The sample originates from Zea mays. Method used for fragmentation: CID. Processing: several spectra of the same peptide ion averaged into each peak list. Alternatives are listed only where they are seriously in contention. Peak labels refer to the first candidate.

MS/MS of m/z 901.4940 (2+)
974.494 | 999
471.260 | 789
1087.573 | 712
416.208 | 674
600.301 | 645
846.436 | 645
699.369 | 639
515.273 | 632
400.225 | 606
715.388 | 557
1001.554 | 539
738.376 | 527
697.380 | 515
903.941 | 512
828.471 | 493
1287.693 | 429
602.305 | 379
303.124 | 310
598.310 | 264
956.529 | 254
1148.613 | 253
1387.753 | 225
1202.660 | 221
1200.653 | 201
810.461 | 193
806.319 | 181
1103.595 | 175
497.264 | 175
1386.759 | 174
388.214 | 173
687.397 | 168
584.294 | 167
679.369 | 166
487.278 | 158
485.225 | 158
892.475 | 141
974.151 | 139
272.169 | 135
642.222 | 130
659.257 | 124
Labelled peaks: 400.225 [y_3 +PQR] | 471.260 [y_4 +A] | 600.301 [y_5 +E] | 699.369 [y_6 +V] | 846.436 [y_7 +F] | 974.494 [y_8 +Q] | 1087.573 [y_9 +I] | 1200.653 [y_10 +L] | 1287.693 [y_11 +S] | 1386.759 [y_12 +V] | 303.124 [b_4] | 416.208 [b_5 +I] | 515.273 [b_6 +V] | 602.305 [b_7 +S] | 715.388 [b_8 +L] | 828.471 [b_9 +I] | 956.529 [b_10 +Q] | 1103.595 [b_11 +F] | 1202.660 [b_12 +V] | 497.264 [b_6-H2O] | 584.294 [b_7-H2O] | 697.380 [b_8-H2O] | 810.461 [b_9-H2O] | 388.214 [a_5] | 487.278 [a_6] | 687.397 [a_8] | 892.475 [parent-H2O++] | 1387.753 [y_12 isotope]
Shortlist:
  SSGAIVSLIQFVEAPQR, probability 99%
Intensity explained: 79%; Bond coverage: 11 of 16